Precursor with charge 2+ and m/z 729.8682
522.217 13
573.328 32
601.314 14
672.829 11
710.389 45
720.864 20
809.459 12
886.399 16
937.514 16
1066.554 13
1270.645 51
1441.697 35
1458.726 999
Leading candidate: TSGFEQVHGLLDR [0.99]
Chemical formula: C63H99N19O21 | Theoretical neutral mass: 1457.7263 Da | Explained intensity: 95% | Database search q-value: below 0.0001 | Source protein: Phenylalanine--tRNA ligase beta subunit (PDIGIT_LOCUS6074, A0A9W4UC95) | Location: 496-508 | Neutral mass: 1457.722 Da | Residues the ladder does not order: T1-S2, G3-F4, G9-R13
Peaks accounted for: 1458.726 [precursor] | 1270.645 [y11] | 710.389 [y6] | 573.328 [y5] | 720.864 [precursor-H2O++] | 937.514 [y8] | 886.399 [b8] | 1066.554 [y9] | 522.217 [b5] | 809.459 [y7]

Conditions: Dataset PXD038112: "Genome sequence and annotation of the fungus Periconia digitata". Taxon: Periconia digitata. Recorded for this sample: strain: Y3 (CNCM I-4278); material: mycelium. The proteins were cleaved with trypsin. Recorded on timsTOF Pro.